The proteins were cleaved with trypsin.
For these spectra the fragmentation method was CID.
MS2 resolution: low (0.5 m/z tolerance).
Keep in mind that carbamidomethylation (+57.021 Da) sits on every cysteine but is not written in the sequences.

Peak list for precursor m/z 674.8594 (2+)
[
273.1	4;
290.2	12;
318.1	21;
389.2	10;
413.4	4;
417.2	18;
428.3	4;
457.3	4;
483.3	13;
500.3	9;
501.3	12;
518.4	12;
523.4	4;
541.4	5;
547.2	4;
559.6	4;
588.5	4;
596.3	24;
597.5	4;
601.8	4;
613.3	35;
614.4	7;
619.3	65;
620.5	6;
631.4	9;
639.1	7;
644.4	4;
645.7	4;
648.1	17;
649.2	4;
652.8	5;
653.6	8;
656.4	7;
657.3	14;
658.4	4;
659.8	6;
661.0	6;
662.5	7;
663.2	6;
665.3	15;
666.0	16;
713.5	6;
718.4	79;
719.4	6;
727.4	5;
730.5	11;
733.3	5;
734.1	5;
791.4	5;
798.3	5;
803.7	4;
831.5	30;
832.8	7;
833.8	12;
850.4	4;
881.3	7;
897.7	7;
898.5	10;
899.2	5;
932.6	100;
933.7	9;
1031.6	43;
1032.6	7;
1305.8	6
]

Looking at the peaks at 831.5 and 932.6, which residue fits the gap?
Subtraction gives 101.1, which matches the residue mass of threonine (T) (101.0).

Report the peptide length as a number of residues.
11 residues.

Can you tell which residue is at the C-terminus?
K = lysine.

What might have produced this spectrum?
1. [Delta:H(2)C(2)]-QYVTIVPDYPK (fairly high, 85%)
2. another sequence or form (very low, 15%)

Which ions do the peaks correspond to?
a2 (290.2); b2 (318.1); a3 or y3-H2O (389.2); b3 (417.2); b4-H2O (500.3); b4-NH3 (501.3); b4 (518.4); b5-H2O (613.3); y5 (619.3); y5 iso1 (620.5); b5 (631.4); precursor-H2O^2 (666.0); b6-NH3 (713.5); y6 (718.4); y6 iso1 (719.4); b6 (730.5); y7 (831.5); y8 (932.6); y8 iso1 (933.7); y9 (1031.6); y9 iso1 (1032.6)

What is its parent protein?
Adenine phosphoribosyltransferase (apt, O34443), residues 5 to 15.

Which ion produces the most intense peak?
The annotation at m/z 932.6 is y8, which stands for the last 8 residues (TIVPDYPK), charge 1+.

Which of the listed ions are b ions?
b2, b3, b4, b5 and b6.